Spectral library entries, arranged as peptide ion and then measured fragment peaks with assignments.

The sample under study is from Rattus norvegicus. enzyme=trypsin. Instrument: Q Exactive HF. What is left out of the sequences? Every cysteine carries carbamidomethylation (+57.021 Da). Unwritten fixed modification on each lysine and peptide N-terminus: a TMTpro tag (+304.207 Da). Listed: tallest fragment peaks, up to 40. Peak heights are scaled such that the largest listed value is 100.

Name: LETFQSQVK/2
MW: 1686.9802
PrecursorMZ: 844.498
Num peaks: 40
110.07 5
226.12 5
230.17 17
233.18 7
305.21 15 intact tag
323.23 9
388.29 6
390.30 6 a1
418.30 15 b1
451.32 27 y1
506.29 28
538.35 5
547.34 13 b2
550.39 10 y2
639.40 7
648.39 10 b3
678.45 5 y3
738.41 5
765.48 13 y4
766.41 8
795.46 10 b4
849.54 17
893.54 7 y5
923.52 14 b5
1010.55 7 b6
1012.47 5
1040.61 6 y6
1138.61 13 b7
1141.66 7 y7
1237.68 13 b8
1270.70 10 y8
1383.78 5
1458.82 5
1509.83 5
1514.85 11
1526.85 43
1531.87 55
1687.99 100 parent
2239.18 6
2368.25 5
Confidence: confident

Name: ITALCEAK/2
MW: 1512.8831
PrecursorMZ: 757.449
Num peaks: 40
110.07 9
175.12 10
230.17 16
233.18 7
305.21 16 intact tag
323.23 7
390.30 11 a1
418.30 23 b1
451.32 17 y1
519.35 11 b2
521.23 8
522.36 11 y2
537.22 29
548.30 16
590.38 15 b3
651.40 7 y3
661.38 7
703.47 16 b4
811.43 18 y4
863.50 8 b5
909.39 6
924.52 11 y5
992.54 13 b6
995.55 8 y6
1063.58 10 b7
1096.60 20 y7
1209.69 6
1284.73 5
1352.76 53
1356.77 14
1358.77 48
1375.70 8
1513.89 100 parent
1721.83 7
1732.91 5
2044.99 5
2049.00 18
2095.98 6
2108.99 17
2114.00 34
Confidence: confident

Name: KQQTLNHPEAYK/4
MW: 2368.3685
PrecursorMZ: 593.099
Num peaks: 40
110.07 79 imm(H)
199.11 15 int PE-CO
227.10 19 int PE
230.17 10
298.14 13 int PEA
323.23 8
451.32 34 y1
614.38 28 y2
685.42 49 y3
711.36 7
760.91 7
814.46 24 y4
848.42 7
911.52 69 y5
993.63 10 b3
1094.68 20 b4
1161.68 8
1165.69 17
1207.77 22 b5
1274.76 8
1293.81 12 a6
1303.75 11
1321.81 100 b6
1383.74 11
1413.85 7
1430.87 31 a7
1441.84 9 b7-NH3
1458.87 34 b7
1621.74 9
1684.96 15 b9
1756.00 7 b10
1776.87 12
2038.11 9
2048.10 18
2054.12 11
2059.14 21
2191.22 9
2208.24 24
2213.26 47
2368.38 25
Confidence: confident